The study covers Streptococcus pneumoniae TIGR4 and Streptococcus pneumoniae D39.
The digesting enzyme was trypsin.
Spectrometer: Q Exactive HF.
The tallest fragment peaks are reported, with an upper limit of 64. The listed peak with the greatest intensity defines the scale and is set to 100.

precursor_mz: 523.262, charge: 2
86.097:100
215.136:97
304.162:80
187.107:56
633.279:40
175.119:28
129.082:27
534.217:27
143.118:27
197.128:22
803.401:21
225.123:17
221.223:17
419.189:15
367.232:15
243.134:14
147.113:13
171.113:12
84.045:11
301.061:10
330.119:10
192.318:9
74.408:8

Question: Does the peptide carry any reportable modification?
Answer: No, there is none to report.

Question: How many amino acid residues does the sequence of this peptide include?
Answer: It contains 9 residues.

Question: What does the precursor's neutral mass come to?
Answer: The value is 1044.509 Da, the product of (m/z − 1.00728) and 2.

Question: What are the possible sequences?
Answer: EIGLVDDER
Reliability: 0.99

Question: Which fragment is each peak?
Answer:
175.119	y1
304.162	y2
419.189	y3
534.217	y4
633.279	y5
803.401	y7
243.134	b2
225.123	b2-H2O
215.136	a2
143.118	internal IG-CO
171.113	internal IG
84.045	imm(E-H2O)
86.097	imm(L/I)

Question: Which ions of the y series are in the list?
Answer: y1, y2, y3, y4, y5 and y7.

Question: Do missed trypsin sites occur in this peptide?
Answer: It has none.

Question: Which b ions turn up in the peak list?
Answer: b2.

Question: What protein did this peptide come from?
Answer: tRNA uridine 5-carboxymethylaminomethyl modification enzyme MnmG (mnmG, Q04MU9, Streptococcus pneumoniae), residues 457 to 465.